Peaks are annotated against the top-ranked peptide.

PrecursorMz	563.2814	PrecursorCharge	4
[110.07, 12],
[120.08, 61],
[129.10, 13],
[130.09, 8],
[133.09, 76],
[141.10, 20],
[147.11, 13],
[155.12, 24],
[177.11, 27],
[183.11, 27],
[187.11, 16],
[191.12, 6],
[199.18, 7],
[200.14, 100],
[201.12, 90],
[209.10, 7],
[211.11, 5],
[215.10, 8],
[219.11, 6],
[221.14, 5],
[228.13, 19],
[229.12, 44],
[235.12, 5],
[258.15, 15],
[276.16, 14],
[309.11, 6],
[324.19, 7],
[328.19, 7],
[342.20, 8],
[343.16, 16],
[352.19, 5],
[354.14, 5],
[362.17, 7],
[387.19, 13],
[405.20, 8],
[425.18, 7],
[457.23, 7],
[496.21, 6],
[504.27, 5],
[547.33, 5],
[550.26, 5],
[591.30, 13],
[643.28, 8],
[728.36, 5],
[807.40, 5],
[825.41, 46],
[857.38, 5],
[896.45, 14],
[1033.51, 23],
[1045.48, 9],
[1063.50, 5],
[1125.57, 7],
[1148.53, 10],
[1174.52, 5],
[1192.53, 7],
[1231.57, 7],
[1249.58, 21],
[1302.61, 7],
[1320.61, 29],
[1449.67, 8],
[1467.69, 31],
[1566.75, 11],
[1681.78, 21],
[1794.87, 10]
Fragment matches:
m/z 147.11: y1 +K
m/z 276.16: y2 +E
m/z 405.20: y3 +E
m/z 504.27: y4 +V
m/z 591.30: y5 +S
m/z 728.36: y6 +H
m/z 825.41: y7 +P
m/z 896.45: y8 +A
m/z 1033.51: y9 +H
m/z 1148.53: y10 +D
m/z 1249.58: y11 +T
m/z 1320.61: y12 +A
m/z 1467.69: y13 +F
m/z 1566.75: y14 +V
m/z 1681.78: y15 +D
m/z 1794.87: y16 +I
m/z 228.13: b2 +NI
m/z 343.16: b3 +D
m/z 129.10: y1-H2O
m/z 130.09: y1-NH3
m/z 258.15: y2-H2O
m/z 387.19: y3-H2O
m/z 807.40: y7-H2O
m/z 1231.57: y11-H2O
m/z 1302.61: y12-H2O
m/z 1449.67: y13-H2O
m/z 211.11: b2-NH3
m/z 200.14: a2
m/z 187.11: int. SV
m/z 191.12: int. FA-CO
m/z 201.12: int. ID-CO
m/z 209.10: int. HA
m/z 215.10: int. DV
m/z 219.11: int. FA
m/z 229.12: int. ID
m/z 235.12: int. PH
m/z 328.19: int. IDV
m/z 342.20: int. IDI
m/z 354.14: int. TDH
m/z 362.17: int. DVF
m/z 425.18: int. ATDH
m/z 457.23: int. DIID
m/z 550.26: int. PHSVE
m/z 110.07: imm H
m/z 120.08: imm F
Peptide matches:
1. NIDIIDVFATDHAPHSVEEK, probability 99%
Modifications: none
Molecular formula: C99H152N26O34
Calculated monoisotopic mass: 2249.0964 Da
Mass error: +0.0 ppm
Intensity explained: 75%
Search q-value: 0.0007
Measured neutral mass: 2249.096 Da

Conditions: Species in the dataset: Spodoptera frugiperda and Trichoplusia ni. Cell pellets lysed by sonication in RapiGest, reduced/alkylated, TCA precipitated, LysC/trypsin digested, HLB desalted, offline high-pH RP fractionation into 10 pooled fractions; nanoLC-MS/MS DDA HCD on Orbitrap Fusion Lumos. Recorded for this sample: strain: Sf21; material: cells; extract: tryptic peptides, high pH reversed-phase prefractionated; method: MaxQuant Andromeda peak list, HCD FTMS. The peptides come from proteins digested with trypsin. Where isotope peaks gave a fragment's charge, it was converted to its singly charged m/z.